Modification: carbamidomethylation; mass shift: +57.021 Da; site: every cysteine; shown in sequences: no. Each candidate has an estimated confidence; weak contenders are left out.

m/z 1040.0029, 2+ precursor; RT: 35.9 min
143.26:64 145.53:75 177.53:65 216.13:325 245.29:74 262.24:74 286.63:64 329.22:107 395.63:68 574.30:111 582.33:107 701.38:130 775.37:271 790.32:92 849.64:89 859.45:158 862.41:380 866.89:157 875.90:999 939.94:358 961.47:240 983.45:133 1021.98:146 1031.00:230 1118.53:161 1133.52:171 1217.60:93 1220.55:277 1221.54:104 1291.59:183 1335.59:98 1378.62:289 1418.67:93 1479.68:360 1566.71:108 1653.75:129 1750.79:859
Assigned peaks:
574.30,y7+
775.37,y10+
862.41,y11+
961.47,y12+
1133.52,y14+
1220.55,y15+
1291.59,y16+
1378.62,y17+
1479.68,y18+
1566.71,y19+
1653.75,y20+
1750.79,y21+
875.90,y21++
939.94,y22++
983.45,y23++
329.22,b3+
701.38,b7+
859.45,b9+
1118.53,b12+
1217.60,b13+
1418.67,b16+
866.89,y21-H2O++
582.33,b6-H2O+
1031.00,precursor-H2O++
216.13,int. SK
Interpretation: LSKPSSTSASGDVSGGSGGGGQAK
Est. probability: 0.99
Modified residues: none
Elemental formula: C82H139N27O36
Monoisotopic mass: 2077.9876 Da
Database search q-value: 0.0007
Peptide ends: one end was not made by the enzyme
Residues the ladder does not order: G11-D12, G18-K24

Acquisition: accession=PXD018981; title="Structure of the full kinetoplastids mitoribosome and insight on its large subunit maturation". The study covers Leishmania tarentolae and Trypanosoma cruzi cruzi. Cleavage enzyme: trypsin. These spectra were measured on Q Exactive.